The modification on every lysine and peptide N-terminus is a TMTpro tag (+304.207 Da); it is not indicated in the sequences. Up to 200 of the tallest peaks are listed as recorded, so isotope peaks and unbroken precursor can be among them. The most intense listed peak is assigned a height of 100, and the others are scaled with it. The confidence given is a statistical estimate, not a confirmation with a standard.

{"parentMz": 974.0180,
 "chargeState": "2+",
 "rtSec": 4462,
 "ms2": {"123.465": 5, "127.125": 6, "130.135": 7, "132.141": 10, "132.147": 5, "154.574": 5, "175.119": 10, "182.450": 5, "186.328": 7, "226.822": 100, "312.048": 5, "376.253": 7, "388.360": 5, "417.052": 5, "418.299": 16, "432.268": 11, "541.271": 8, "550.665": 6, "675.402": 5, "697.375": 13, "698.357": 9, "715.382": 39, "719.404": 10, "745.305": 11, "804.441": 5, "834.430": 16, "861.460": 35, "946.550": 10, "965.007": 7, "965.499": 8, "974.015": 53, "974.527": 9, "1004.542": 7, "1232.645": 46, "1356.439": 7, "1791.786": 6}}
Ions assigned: y1 at 175.119, y3 at 432.268, y6 at 715.382, b1 at 418.299, b3 at 719.404, b4 at 834.430, b6 at 1004.542, b8 at 1232.645, y6-H2O at 697.375, y6-NH3 at 698.357, parent-H2O^2+ at 965.007, parent^2+ at 974.015, internal PADTR at 541.271, reporter ion at 127.125, reporter ion at 130.135, reporter ion at 132.141, reporter ion at 132.147
Peptide: LWDDGIIDPADTRR (prob. 50%); else IWDDGIIDPADTRR (prob. 50%)

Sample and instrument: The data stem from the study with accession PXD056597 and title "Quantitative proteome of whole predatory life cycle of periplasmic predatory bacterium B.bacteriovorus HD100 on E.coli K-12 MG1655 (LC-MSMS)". organism=Bdellovibrio bacteriovorus HD100. Experimental condition: strain: HD100 and K-12 MG1655; material: cell pellet; genotype: wild type; medium: Ca/HEPES buffer. The digest was prepared with trypsin. Instrument for these spectra: Orbitrap Fusion Lumos.